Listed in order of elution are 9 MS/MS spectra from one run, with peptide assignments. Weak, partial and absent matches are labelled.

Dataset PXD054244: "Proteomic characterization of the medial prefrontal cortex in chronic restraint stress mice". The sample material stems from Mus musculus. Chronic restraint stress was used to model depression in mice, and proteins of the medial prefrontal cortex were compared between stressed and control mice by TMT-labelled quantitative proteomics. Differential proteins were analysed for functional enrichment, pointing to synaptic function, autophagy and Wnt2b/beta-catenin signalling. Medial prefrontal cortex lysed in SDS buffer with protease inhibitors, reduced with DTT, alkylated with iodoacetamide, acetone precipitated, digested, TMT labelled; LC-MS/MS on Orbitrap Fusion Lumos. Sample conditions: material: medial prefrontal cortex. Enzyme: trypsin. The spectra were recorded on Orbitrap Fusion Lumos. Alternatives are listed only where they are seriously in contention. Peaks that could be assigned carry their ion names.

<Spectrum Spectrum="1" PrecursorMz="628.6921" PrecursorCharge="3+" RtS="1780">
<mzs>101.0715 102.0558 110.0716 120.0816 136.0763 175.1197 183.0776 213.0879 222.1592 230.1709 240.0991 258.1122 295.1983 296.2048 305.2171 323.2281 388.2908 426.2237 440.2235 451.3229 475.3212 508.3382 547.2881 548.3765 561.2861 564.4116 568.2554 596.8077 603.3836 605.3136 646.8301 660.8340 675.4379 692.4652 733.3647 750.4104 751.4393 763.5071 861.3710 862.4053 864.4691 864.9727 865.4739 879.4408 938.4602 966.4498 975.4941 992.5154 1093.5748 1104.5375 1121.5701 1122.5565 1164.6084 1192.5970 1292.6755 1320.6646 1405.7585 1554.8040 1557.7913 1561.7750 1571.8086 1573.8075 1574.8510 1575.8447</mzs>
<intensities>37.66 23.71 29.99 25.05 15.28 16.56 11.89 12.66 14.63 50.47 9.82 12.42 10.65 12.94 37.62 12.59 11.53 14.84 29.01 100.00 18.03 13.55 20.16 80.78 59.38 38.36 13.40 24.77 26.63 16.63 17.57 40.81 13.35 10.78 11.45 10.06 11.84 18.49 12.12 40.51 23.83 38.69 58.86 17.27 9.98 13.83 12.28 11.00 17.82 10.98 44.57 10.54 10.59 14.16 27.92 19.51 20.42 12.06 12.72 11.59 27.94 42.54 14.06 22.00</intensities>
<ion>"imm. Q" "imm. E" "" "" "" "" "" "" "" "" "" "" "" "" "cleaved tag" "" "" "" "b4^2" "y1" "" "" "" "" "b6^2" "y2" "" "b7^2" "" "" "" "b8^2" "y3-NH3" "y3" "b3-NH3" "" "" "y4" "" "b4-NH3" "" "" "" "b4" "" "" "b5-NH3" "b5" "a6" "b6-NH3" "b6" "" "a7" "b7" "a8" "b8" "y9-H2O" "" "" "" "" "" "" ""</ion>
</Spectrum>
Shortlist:
  [+304.2071]-RC[+57.0215]EELEAQLK[+304.2071] | 99%
Modified residues: a TMTpro tag on the N-terminus, carbamidomethylation on C2 and a TMTpro tag on K10; Protein: Coiled-coil domain-containing protein 92 (Ccdc92, Q8VDN4); Order taken from the database: R1-E4

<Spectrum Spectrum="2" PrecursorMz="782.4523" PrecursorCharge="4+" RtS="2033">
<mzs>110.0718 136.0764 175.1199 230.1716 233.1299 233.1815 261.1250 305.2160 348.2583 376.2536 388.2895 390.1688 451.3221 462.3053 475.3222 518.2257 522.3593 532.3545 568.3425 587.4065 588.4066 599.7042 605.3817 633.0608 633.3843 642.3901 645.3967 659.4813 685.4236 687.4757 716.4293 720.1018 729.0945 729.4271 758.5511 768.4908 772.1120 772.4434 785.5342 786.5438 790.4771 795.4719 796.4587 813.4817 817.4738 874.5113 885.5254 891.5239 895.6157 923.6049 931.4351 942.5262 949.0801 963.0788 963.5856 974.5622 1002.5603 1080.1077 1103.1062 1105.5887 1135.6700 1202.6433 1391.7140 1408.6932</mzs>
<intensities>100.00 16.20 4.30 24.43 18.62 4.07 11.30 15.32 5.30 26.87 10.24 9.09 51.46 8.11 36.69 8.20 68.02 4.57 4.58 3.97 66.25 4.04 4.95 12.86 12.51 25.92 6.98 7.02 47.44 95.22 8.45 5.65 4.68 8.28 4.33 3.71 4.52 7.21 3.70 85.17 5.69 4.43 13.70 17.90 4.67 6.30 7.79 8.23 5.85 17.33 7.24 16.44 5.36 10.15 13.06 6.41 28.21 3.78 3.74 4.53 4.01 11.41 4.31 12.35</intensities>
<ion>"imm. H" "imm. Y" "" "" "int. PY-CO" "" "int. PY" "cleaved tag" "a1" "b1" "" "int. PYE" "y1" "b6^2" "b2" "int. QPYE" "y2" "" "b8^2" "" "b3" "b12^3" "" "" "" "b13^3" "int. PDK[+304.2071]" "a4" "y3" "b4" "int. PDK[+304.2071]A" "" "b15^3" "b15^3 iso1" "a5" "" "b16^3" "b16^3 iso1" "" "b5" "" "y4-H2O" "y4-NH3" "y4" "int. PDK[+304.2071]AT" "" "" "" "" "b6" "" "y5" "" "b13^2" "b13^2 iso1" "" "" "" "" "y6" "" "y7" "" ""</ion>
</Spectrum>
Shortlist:
  [+304.2071]-AVLVVHPDK[+304.2071]ATGQPYEQYAK[+304.2071] | 99%
Modified residues: a TMTpro tag on the N-terminus, a TMTpro tag on K9 and a TMTpro tag on K20; Order taken from the database: P7-D8, K9-G12

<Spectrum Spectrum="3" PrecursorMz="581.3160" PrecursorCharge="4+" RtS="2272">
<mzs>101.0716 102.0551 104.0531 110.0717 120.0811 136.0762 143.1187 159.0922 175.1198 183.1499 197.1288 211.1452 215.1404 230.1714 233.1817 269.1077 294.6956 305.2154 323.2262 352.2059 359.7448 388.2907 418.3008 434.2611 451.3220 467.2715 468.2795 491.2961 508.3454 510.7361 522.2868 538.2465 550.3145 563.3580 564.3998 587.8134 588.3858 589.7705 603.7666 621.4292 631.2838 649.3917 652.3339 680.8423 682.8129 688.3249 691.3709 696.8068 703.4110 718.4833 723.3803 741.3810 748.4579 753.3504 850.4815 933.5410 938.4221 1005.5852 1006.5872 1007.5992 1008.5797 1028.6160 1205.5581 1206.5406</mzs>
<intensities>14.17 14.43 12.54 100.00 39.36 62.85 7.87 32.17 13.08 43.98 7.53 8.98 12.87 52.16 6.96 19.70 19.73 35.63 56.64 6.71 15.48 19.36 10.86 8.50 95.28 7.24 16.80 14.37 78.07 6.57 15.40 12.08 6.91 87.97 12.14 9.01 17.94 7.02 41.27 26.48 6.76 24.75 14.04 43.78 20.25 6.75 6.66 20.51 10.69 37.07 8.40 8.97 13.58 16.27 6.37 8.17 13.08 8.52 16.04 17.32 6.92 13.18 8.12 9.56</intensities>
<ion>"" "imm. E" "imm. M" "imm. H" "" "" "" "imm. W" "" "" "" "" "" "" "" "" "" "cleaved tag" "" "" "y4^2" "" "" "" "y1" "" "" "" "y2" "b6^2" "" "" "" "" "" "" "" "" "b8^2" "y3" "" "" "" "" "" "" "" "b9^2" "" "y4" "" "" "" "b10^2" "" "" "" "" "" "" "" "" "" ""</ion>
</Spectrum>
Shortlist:
  [+304.2071]-MHC[+57.0215]SAEGEWLVPIGK[+304.2071] | 99%
Modified residues: a TMTpro tag on the N-terminus, carbamidomethylation on C3 and a TMTpro tag on K15; Order taken from the database: M1-E6, G7-E8

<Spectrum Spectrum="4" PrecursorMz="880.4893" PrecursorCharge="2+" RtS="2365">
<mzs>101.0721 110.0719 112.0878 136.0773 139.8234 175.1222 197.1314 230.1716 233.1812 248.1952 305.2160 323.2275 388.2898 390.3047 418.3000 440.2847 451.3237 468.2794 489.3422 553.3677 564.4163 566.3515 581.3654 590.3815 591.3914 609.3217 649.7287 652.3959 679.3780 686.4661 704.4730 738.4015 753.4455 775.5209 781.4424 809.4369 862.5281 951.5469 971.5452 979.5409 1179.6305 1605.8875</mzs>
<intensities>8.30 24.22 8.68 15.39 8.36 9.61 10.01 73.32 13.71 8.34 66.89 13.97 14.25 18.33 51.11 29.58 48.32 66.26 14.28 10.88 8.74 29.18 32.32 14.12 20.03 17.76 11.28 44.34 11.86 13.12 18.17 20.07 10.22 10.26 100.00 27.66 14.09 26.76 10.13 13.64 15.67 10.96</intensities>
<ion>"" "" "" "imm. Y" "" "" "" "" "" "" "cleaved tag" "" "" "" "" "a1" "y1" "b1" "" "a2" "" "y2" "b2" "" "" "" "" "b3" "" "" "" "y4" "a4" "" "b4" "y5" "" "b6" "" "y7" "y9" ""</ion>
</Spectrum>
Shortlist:
  [+304.2071]-YLAEVAAGDDK[+304.2071] | 90%
Modified residues: a TMTpro tag on the N-terminus and a TMTpro tag on K11; Protein: 14-3-3 protein zeta/delta (Ywhaz, P63101); Order taken from the database: V5-A6, G8-D9

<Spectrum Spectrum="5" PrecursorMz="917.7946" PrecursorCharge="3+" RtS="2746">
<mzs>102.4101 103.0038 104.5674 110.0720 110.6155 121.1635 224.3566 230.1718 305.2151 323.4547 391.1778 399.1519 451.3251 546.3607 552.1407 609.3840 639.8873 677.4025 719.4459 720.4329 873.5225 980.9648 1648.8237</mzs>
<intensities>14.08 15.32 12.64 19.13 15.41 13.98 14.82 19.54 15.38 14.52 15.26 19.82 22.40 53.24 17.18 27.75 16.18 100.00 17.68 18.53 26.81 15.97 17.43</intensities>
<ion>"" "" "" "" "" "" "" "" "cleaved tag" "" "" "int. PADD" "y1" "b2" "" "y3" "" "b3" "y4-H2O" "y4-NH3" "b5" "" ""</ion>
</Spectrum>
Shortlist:
  [+304.2071]-LQMPVM[+15.9949]GMTPADDFC[+57.0215]QGTK[+304.2071] | 45%
  [+304.2071]-LQMPVMGM[+15.9949]TPADDFC[+57.0215]QGTK[+304.2071] | 40%
Positional isomers that this scan does not fully resolve.
Protein: Dihydropyrimidinase-related protein 4 (Dpysl4, O35098)

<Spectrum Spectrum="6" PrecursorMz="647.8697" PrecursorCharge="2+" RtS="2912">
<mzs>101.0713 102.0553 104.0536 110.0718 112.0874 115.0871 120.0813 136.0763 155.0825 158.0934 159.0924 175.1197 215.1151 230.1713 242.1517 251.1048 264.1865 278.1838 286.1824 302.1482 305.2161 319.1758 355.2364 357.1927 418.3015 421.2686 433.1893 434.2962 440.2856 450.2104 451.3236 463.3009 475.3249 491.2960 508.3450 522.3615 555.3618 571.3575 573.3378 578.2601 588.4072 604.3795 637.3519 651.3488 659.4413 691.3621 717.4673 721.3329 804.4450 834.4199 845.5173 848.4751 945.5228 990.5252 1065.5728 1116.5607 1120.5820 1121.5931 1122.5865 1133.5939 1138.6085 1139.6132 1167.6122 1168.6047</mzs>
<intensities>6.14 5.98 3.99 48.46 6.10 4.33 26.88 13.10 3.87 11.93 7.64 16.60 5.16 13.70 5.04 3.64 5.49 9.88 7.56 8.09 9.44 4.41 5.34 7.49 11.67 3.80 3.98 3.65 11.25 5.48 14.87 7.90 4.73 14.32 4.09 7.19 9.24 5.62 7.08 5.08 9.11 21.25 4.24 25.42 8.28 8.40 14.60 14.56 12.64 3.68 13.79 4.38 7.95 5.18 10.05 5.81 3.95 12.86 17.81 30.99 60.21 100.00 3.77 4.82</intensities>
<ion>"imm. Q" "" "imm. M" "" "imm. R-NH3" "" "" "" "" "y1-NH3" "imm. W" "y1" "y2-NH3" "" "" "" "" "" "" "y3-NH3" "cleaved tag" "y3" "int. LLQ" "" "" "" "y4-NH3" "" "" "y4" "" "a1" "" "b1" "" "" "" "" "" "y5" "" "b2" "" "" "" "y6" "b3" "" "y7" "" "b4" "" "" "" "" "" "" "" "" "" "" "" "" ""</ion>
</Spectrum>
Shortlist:
  [+304.2071]-WLLQMSGR | 99%
Modified residues: a TMTpro tag on the N-terminus; Protein: Nesprin-1 (Syne1, Q6ZWR6); Order taken from the database: S6-G7

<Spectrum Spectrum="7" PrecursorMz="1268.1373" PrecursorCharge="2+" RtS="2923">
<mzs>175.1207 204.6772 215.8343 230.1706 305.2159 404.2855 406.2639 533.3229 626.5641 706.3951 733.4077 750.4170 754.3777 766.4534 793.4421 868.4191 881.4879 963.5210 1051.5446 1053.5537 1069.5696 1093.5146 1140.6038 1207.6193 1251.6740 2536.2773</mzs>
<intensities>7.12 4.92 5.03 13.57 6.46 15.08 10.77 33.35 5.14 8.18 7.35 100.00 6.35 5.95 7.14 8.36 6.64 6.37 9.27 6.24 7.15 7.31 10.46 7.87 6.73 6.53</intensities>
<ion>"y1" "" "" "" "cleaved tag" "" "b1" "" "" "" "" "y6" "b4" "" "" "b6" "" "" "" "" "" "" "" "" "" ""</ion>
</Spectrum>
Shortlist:
  [+304.2071]-TSC[+57.0215]TGGPQLFGYPDPTYLTR | 90%
Modified residues: a TMTpro tag on the N-terminus and carbamidomethylation on C3; Protein: Probable E3 ubiquitin-protein ligase DTX3 (Dtx3, Q80V91); Order taken from the database: S2-T4, P7-D14, P15-T19

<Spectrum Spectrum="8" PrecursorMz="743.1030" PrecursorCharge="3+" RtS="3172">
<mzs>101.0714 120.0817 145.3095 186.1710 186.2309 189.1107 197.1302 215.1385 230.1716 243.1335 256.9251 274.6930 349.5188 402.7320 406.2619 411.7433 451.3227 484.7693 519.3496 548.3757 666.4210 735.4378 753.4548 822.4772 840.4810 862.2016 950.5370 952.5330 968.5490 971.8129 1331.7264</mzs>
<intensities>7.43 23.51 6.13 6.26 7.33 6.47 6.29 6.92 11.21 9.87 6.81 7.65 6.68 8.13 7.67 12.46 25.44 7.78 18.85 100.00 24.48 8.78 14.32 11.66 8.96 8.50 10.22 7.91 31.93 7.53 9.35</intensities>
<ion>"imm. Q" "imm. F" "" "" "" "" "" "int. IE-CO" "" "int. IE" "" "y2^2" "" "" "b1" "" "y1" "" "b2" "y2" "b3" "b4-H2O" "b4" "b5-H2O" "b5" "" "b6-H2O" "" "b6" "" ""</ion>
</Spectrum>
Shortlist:
  [+304.2071]-TLFSSQIEELNLPK[+304.2071] | 99%
Modified residues: a TMTpro tag on the N-terminus and a TMTpro tag on K14; Protein: Serine (or cysteine) peptidase inhibitor, clade A, member 3K (Serpina3k, A0A0R4J0I1); Order taken from the database: I7-L12

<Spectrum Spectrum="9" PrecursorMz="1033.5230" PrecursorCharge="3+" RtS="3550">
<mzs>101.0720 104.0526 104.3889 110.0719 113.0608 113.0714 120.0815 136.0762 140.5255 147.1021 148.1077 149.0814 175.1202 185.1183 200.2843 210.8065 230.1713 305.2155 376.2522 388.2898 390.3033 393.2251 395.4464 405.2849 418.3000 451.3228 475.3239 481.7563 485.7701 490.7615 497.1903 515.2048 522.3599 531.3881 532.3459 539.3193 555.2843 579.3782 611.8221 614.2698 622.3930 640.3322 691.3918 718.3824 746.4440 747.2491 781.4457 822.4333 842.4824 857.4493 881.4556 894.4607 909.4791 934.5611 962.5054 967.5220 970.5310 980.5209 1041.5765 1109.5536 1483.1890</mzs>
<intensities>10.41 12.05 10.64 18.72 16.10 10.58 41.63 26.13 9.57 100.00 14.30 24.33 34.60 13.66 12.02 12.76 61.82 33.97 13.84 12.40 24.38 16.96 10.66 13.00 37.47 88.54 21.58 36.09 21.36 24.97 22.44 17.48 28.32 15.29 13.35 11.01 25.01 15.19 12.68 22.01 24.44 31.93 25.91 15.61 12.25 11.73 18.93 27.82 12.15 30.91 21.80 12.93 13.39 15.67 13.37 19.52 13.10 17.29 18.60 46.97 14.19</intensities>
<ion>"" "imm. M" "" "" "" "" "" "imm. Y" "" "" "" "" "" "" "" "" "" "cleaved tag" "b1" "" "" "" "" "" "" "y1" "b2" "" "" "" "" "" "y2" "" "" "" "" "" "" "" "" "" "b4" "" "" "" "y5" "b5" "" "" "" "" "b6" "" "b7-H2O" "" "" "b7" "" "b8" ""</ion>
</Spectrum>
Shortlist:
  [+304.2071]-AVSEMSAEIGAMISVSSAEYGSDAK[+304.2071] | 90%
Modified residues: a TMTpro tag on the N-terminus and a TMTpro tag on K25; Protein: Protein PRRC2C (Prrc2c, Q3TLH4); Order taken from the database: S3-E4, I9-Y20, G21-D23
Apparently also in the isolation window: [+304.2071]-YFAGNLASGGAAGATSLC[+57.0215]FVYPLDFAR, 3+, precursor 1034.19. Ions: y1 175.12, y3 393.23, b5 857.45, y7 881.46, b6 970.53, b7 1041.58